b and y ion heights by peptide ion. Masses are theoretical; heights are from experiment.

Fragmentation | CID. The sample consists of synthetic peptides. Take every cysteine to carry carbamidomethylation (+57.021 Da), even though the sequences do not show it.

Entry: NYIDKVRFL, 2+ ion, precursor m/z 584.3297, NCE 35
278.114:33 <b(2)+>, 279.170:10 <y(2)+>, 331.721:5 <y(5)++>
367.198:1 <b(6)++>, 389.235:7 <y(6)++>, 391.198:36 <b(3)+>
435.271:38 <y(3)+>, 445.777:61 <y(7)++>, 506.225:22 <b(4)+>
518.782:40 <b(8)++>, 527.308:58 <y(8)++>, 534.340:40 <y(4)+>
634.320:2 <b(5)+>, 662.435:46 <y(5)+>, 733.388:13 <b(6)+>
777.462:100 <y(6)+>, 889.489:8 <b(7)+>, 890.546:75 <y(7)+>
1036.557:2 <b(8)+>, 1053.609:1 <y(8)+>

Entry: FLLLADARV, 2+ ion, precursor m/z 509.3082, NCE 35
261.160:57 <b(2)+>, 274.187:3 <y(2)+>, 322.690:1 <y(6)++>
345.224:20 <y(3)+>, 374.244:49 <b(3)+>, 379.232:12 <y(7)++>
435.774:1 <y(8)++>, 450.769:58 <b(8)++>, 460.251:40 <y(4)+>
487.328:37 <b(4)+>, 531.289:92 <y(5)+>, 558.365:21 <b(5)+>
644.373:73 <y(6)+>, 673.392:7 <b(6)+>, 744.429:2 <b(7)+>
757.457:100 <y(7)+>, 870.541:1 <y(8)+>, 900.530:5 <b(8)+>

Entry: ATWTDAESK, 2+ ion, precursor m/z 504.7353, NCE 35
147.113:1 <y(1)+>, 173.092:15 <b(2)+>, 234.145:7 <y(2)+>
275.129:1 <y(5)++>, 359.171:3 <b(3)+>, 363.187:3 <y(3)+>
418.693:100 <y(7)++>, 434.225:5 <y(4)+>, 460.219:12 <b(4)+>
469.217:10 <y(8)++>, 549.251:19 <y(5)+>, 575.246:4 <b(5)+>
646.283:2 <b(6)+>, 650.299:38 <y(6)+>, 775.326:5 <b(7)+>
836.378:89 <y(7)+>, 862.358:1 <b(8)+>, 937.426:1 <y(8)+>

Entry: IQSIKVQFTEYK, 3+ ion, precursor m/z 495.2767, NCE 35
147.113:1 <y(1)+>, 242.150:19 <b(2)+>, 310.176:17 <y(2)+>
329.182:1 <b(3)+>, 335.218:1 <b(6)++>, 344.171:1 <y(5)++>
399.248:1 <b(7)++>, 408.200:1 <y(6)++>, 439.219:1 <y(3)+>
442.266:1 <b(4)+>, 457.735:3 <y(7)++>, 472.782:1 <b(8)++>
521.782:5 <y(8)++>, 523.306:1 <b(9)++>, 540.266:1 <y(4)+>
570.361:4 <b(5)+>, 578.324:12 <y(9)++>, 587.827:3 <b(10)++>
621.840:100 <y(10)++>, 669.359:2 <b(11)++>, 669.429:2 <b(6)+>
685.869:22 <y(11)++>, 687.335:6 <y(5)+>, 797.488:1 <b(7)+>
815.393:1 <y(6)+>, 914.462:1 <y(7)+>, 944.556:1 <b(8)+>
1042.557:1 <y(8)+>, 1045.604:1 <b(9)+>

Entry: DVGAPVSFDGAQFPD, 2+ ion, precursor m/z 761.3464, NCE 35
215.103:1 <b(2)+>, 231.098:27 <y(2)+>, 272.124:4 <b(3)+>
343.161:12 <b(4)+>, 378.166:26 <y(3)+>, 440.214:2 <b(5)+>
506.225:7 <y(4)+>, 539.282:23 <b(6)+>, 577.262:3 <y(5)+>
626.314:11 <b(7)+>, 634.283:12 <y(6)+>, 749.310:26 <y(7)+>
773.383:15 <b(8)+>, 888.410:11 <b(9)+>, 896.378:9 <y(8)+>
945.431:3 <b(10)+>, 983.411:34 <y(9)+>, 1016.468:10 <b(11)+>
1082.479:3 <y(10)+>, 1144.527:47 <b(12)+>, 1179.532:38 <y(11)+>
1250.569:2 <y(12)+>, 1291.595:100 <b(13)+>, 1388.648:1 <b(14)+>

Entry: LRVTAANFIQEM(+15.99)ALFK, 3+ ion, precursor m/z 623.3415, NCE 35
185.134:1 <b(3)++>, 204.136:1 <y(3)++>, 270.192:4 <b(2)+>
271.176:2 <b(5)++>, 294.181:37 <y(2)+>, 313.173:1 <y(5)++>
363.716:9 <b(7)++>, 369.261:5 <b(3)+>, 407.265:14 <y(3)+>
437.251:49 <b(8)++>, 441.723:11 <y(7)++>, 470.309:3 <b(4)+>
478.302:16 <y(4)+>, 493.793:77 <b(9)++>, 498.265:26 <y(8)++>
541.346:19 <b(5)+>, 557.822:23 <b(10)++>, 571.799:15 <y(9)++>
612.383:34 <b(6)+>, 695.861:20 <b(12)++>, 726.426:24 <b(7)+>
731.380:30 <b(13)++>, 750.382:10 <y(13)++>, 754.380:45 <y(6)+>
787.922:97 <b(14)++>, 799.916:14 <y(14)++>, 861.456:94 <b(15)++>
873.494:44 <b(8)+>, 877.967:12 <y(15)++>, 882.439:100 <y(7)+>
986.578:13 <b(9)+>, 995.523:17 <y(8)+>, 1114.637:3 <b(10)+>
1142.591:1 <y(9)+>, 1243.679:1 <b(11)+>, 1256.634:1 <y(10)+>
1390.715:1 <b(12)+>, 1499.756:1 <y(13)+>

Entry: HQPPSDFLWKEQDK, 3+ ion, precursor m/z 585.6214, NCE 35
182.092:1 <b(3)++>, 260.124:1 <y(4)++>, 262.140:1 <y(2)+>
266.125:12 <b(2)+>, 274.135:1 <b(5)++>, 324.172:1 <y(5)++>
331.648:1 <b(6)++>, 363.178:2 <b(3)+>, 390.198:2 <y(3)+>
405.182:1 <b(7)++>, 417.211:3 <y(6)++>, 460.230:2 <b(4)+>
461.725:2 <b(8)++>, 519.241:6 <y(4)+>, 547.262:16 <b(5)+>
547.287:16 <y(8)++>, 604.801:1 <y(9)++>, 618.812:1 <b(10)++>
647.336:5 <y(5)+>, 648.317:3 <y(10)++>, 662.289:7 <b(6)+>
683.333:2 <b(11)++>, 696.843:6 <y(11)++>, 745.370:100 <y(12)++>
747.362:13 <b(12)++>, 804.876:8 <b(13)++>, 809.358:7 <b(7)+>
809.399:7 <y(13)++>, 833.415:5 <y(6)+>, 922.442:4 <b(8)+>
946.499:1 <y(7)+>, 1093.568:1 <y(8)+>, 1108.521:1 <b(9)+>
1208.595:1 <y(9)+>, 1236.616:1 <b(10)+>, 1295.627:1 <y(10)+>
1365.659:1 <b(11)+>, 1392.679:1 <y(11)+>

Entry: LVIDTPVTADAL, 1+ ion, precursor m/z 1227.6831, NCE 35
389.203:1 <y(4)+>, 441.271:1 <b(4)+>, 490.251:3 <y(5)+>
542.318:5 <b(5)+>, 589.319:1 <y(6)+>, 639.371:3 <b(6)+>
686.372:41 <y(7)+>, 738.440:30 <b(7)+>, 787.420:15 <y(8)+>
839.487:13 <b(8)+>, 902.447:5 <y(9)+>, 910.524:42 <b(9)+>
1015.531:16 <y(10)+>, 1025.551:46 <b(10)+>, 1096.589:100 <b(11)+>
1114.599:4 <y(11)+>

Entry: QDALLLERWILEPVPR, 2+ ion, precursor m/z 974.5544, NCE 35
272.172:1 <y(2)+>, 315.130:1 <b(3)+>, 371.240:1 <y(3)+>
428.214:1 <b(4)+>, 468.293:21 <y(4)+>, 470.267:1 <b(8)++>
505.295:1 <y(8)++>, 541.298:1 <b(5)+>, 563.306:1 <b(9)++>
597.336:2 <y(5)+>, 619.848:1 <b(10)++>, 647.867:1 <y(10)++>
654.382:1 <b(6)+>, 676.390:1 <b(11)++>, 704.409:1 <y(11)++>
710.420:2 <y(6)+>, 740.912:1 <b(12)++>, 760.951:2 <y(12)++>
783.425:1 <b(7)+>, 789.438:1 <b(13)++>, 817.493:2 <y(13)++>
823.504:2 <y(7)+>, 838.972:2 <b(14)++>, 853.012:100 <y(14)++>
887.499:1 <b(15)++>, 910.525:4 <y(15)++>, 939.526:3 <b(8)+>
1009.583:5 <y(8)+>, 1125.605:1 <b(9)+>, 1165.684:3 <y(9)+>
1238.689:4 <b(10)+>, 1294.727:1 <y(10)+>, 1351.773:3 <b(11)+>
1407.811:1 <y(11)+>, 1480.816:18 <b(12)+>, 1520.895:1 <y(12)+>
1577.869:1 <b(13)+>, 1633.979:1 <y(13)+>, 1676.937:3 <b(14)+>
1705.016:1 <y(14)+>, 1773.990:1 <b(15)+>, 1820.043:1 <y(15)+>

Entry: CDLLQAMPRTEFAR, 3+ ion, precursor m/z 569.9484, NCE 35
175.119:1 <y(1)+>, 197.116:1 <y(3)++>, 246.156:1 <y(2)+>
276.065:17 <b(2)+>, 312.161:6 <y(5)++>, 389.149:39 <b(3)+>
390.212:8 <y(6)++>, 393.224:3 <y(3)+>, 438.738:37 <y(7)++>
502.233:11 <b(4)+>, 504.258:25 <y(8)++>, 522.267:2 <y(4)+>
539.777:50 <y(9)++>, 543.265:6 <b(9)++>, 593.789:1 <b(10)++>
603.806:100 <y(10)++>, 623.315:2 <y(5)+>, 630.292:5 <b(5)+>
658.310:2 <b(11)++>, 660.348:91 <y(11)++>, 701.329:4 <b(6)+>
716.890:84 <y(12)++>, 731.844:2 <b(12)++>, 774.404:14 <y(13)++>
779.416:4 <y(6)+>, 832.369:4 <b(7)+>, 876.469:1 <y(7)+>
1007.509:1 <y(8)+>, 1078.546:1 <y(9)+>

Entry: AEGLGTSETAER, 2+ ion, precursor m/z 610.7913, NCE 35
175.119:1 <y(1)+>, 201.087:8 <b(2)+>, 258.108:20 <b(3)+>
304.162:4 <y(2)+>, 371.193:16 <b(4)+>, 375.199:7 <y(3)+>
397.188:1 <y(7)++>, 425.699:1 <y(8)++>, 428.214:5 <b(5)+>
476.246:14 <y(4)+>, 482.241:4 <y(9)++>, 510.751:57 <y(10)++>
529.262:6 <b(6)+>, 575.273:4 <y(11)++>, 605.289:6 <y(5)+>
616.294:1 <b(7)+>, 692.321:38 <y(6)+>, 745.336:5 <b(8)+>
793.369:24 <y(7)+>, 846.384:3 <b(9)+>, 850.390:100 <y(8)+>
917.421:3 <b(10)+>, 963.474:5 <y(9)+>, 1020.496:17 <y(10)+>
1046.464:4 <b(11)+>

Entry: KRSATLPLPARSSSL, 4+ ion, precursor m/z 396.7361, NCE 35
132.102:11 <y(1)+>, 143.105:1 <b(2)++>, 148.429:1 <b(4)+++>
182.112:1 <b(5)+++>, 219.134:6 <y(2)+>, 222.140:1 <b(4)++>
252.157:5 <b(7)+++>, 275.153:1 <y(5)++>, 285.203:1 <b(2)+>
289.852:4 <b(8)+++>, 306.166:3 <y(3)+>, 322.203:7 <b(9)+++>
329.206:23 <b(6)++>, 359.198:93 <y(7)++>, 372.235:1 <b(3)+>
377.732:55 <b(7)++>, 393.198:1 <y(4)+>, 415.740:1 <y(8)++>
426.926:4 <b(12)+++>, 434.274:100 <b(8)++>, 443.272:1 <b(4)+>
464.267:2 <y(9)++>, 482.801:3 <b(9)++>, 518.319:1 <b(10)++>
544.320:1 <b(5)+>, 549.299:5 <y(5)+>, 571.332:1 <y(11)++>
596.370:1 <b(11)++>, 620.336:7 <y(6)+>, 650.367:1 <y(13)++>
657.404:2 <b(6)+>, 683.402:1 <b(13)++>, 717.389:30 <y(7)+>
728.418:1 <y(14)++>, 754.457:1 <b(7)+>, 830.473:1 <y(8)+>
867.541:1 <b(8)+>

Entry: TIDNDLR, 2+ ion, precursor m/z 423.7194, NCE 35
175.119:1 <y(1)+>, 215.139:25 <b(2)+>, 259.140:1 <y(4)++>
288.203:11 <y(2)+>, 316.654:1 <y(5)++>, 330.166:3 <b(3)+>
373.196:2 <y(6)++>, 403.230:1 <y(3)+>, 444.209:1 <b(4)+>
517.273:4 <y(4)+>, 559.236:8 <b(5)+>, 632.300:100 <y(5)+>
672.320:1 <b(6)+>, 745.384:1 <y(6)+>

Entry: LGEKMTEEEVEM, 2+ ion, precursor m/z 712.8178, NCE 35
279.101:9 <y(2)+>, 300.155:1 <b(3)+>, 378.169:4 <y(3)+>
395.194:1 <b(7)++>, 428.250:3 <b(4)+>, 459.715:1 <b(8)++>
507.212:4 <y(4)+>, 524.237:14 <b(9)++>, 559.291:12 <b(5)+>
573.771:27 <b(10)++>, 627.765:1 <y(10)++>, 636.255:5 <y(5)+>
638.292:100 <b(11)++>, 656.276:1 <y(11)++>, 660.339:9 <b(6)+>
765.297:4 <y(6)+>, 789.381:14 <b(7)+>, 866.345:2 <y(7)+>
918.424:16 <b(8)+>, 997.385:2 <y(8)+>, 1047.466:30 <b(9)+>
1125.480:1 <y(9)+>, 1146.535:80 <b(10)+>, 1254.523:1 <y(10)+>
1275.577:10 <b(11)+>, 1311.544:1 <y(11)+>